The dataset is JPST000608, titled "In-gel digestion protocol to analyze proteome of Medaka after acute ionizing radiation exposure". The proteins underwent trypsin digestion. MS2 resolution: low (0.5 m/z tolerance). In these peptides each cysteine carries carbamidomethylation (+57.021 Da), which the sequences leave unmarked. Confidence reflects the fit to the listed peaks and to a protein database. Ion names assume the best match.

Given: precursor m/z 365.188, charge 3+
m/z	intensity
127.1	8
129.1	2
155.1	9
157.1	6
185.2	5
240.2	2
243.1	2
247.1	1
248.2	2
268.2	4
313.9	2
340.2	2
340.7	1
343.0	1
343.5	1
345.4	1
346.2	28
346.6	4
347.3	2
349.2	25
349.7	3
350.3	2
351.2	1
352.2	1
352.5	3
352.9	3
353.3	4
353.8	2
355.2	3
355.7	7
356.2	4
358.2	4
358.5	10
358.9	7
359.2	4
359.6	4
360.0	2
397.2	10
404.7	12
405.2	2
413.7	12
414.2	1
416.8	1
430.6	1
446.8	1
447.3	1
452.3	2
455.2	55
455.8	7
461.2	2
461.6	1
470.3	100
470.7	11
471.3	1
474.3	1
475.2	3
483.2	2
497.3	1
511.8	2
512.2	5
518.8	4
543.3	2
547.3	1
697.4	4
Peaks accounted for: [(127.1, "a2"), (129.1, "y1-H2O"), (155.1, "b2"), (240.2, "a3"), (268.2, "b3"), (346.2, "y9(3+)"), (349.2, "y6(2+) or b7(2+)"), (397.2, "y3 or b4"), (404.7, "y7-H2O(2+)"), (413.7, "y7(2+)"), (470.3, "y8(2+)"), (512.2, "y4"), (518.8, "y9(2+)")]
Peptide call: GPLEGKDYSK
Estimated confidence: 99%
Mods: none
Formula: C48H76N12O17
Intensity explained: 53%
Cleavages seen: 4 of 9
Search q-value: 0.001
Measured neutral mass: 1092.542 Da
Order not shown by the fragments: E4-K6, D7-K10